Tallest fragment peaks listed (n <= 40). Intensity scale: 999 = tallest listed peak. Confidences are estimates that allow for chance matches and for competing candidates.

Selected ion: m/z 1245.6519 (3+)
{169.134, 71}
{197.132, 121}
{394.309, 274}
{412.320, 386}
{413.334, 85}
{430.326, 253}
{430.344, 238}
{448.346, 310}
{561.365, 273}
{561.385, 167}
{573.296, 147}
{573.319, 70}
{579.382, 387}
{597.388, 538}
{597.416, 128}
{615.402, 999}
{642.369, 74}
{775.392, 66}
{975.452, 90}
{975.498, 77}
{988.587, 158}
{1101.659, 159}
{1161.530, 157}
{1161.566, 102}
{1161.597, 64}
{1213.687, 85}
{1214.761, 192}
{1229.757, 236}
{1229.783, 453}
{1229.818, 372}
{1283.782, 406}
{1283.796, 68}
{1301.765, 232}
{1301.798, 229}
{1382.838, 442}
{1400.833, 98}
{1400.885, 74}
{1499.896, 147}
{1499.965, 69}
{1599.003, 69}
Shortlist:
#1 [iTRAQ8plex]-YRPAVPILSVVVPVLTTDSFDWSISDETPAR | 0.90
Formula: C164[13C]7H268N41[15N]O51
Mass error: -14.3 ppm
Bonds covered: 9 of 30
Precursor neutral mass: 3733.934 Da
Ion assignments:
m/z 573.296: y5
m/z 988.587: b6
m/z 1101.659: b7
m/z 1161.566: y10
m/z 1214.761: b8
m/z 1283.782: b9-H2O
m/z 1301.798: b9
m/z 1382.838: b10-H2O
m/z 1400.833: b10
m/z 1499.896: b11
m/z 1599.003: b12

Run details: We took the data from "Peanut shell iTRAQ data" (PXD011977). Origin (species): Arachis hypogaea. Recorded for this sample: run type: fraction series; material: shell; extract: high-pH reversed-phase peptide fraction; itraq channels: mixed treatment conditions. Digested with trypsin. The mass spectrometer was TripleTOF 5600.